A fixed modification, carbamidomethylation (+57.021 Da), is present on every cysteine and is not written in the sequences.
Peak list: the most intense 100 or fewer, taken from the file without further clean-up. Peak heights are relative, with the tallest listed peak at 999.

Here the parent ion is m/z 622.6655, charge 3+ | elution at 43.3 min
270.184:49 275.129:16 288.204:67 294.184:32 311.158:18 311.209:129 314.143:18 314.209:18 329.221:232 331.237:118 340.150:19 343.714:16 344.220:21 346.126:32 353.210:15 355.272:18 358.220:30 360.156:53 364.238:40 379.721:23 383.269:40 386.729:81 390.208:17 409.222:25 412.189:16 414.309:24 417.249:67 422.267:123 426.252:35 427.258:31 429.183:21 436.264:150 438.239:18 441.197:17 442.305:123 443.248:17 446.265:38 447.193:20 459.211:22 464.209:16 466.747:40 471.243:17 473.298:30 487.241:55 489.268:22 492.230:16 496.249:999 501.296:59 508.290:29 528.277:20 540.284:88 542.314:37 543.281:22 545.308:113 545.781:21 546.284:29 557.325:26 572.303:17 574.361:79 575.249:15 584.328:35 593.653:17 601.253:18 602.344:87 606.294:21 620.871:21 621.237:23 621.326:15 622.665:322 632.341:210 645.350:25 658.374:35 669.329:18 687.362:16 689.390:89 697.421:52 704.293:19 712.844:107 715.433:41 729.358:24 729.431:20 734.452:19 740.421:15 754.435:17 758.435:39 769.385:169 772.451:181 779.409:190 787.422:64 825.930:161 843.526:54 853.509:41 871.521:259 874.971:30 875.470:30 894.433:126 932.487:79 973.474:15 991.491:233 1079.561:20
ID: SKILSEEFGWDKDLAK
Match confidence: 99%
Also possible: n/a
Mods: none; Calculated monoisotopic mass: 1864.9571 Da; Mass error: +9.4 ppm; Measured neutral mass: 1864.975 Da; Order not shown by the fragments: L14-K16
Peaks accounted for: 331.237: y(3), 446.265: y(4), 574.361: y(5), 689.390: y(6), 438.239: y(7)++, 932.487: y(8), 466.747: y(8)++, 1079.561: y(9), 540.284: y(9)++, 669.329: y(11)++, 712.844: y(12)++, 769.385: y(13)++, 825.930: y(14)++, 593.653: y(15)+++, 329.221: b(3), 442.305: b(4), 787.422: b(7), 314.209: y(3)-NH3, 311.209: b(3)-H2O, 414.309: a(4), 622.665: precursor+++, 346.126: internal-SEE, 355.272: internal-KIL, 459.211: internal-LSEE
Likely also present: ILHHTIGVPDFSQELR, 3+, precursor 621.34. Ions: 288.204: y(2), 364.238: b(3), 417.249: y(3), 501.296: b(4), 545.308: y(4), 602.344: b(5), 632.341: y(5), 715.433: b(6), 772.451: b(7), 779.409: y(6), 871.521: b(8), 894.433: y(7), 991.491: y(8)

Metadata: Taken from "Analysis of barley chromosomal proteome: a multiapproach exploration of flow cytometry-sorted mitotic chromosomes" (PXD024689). Sample origin: Hordeum vulgare. Sample details: strain: Morex. The digesting enzyme was trypsin. The peptides were measured on maXis.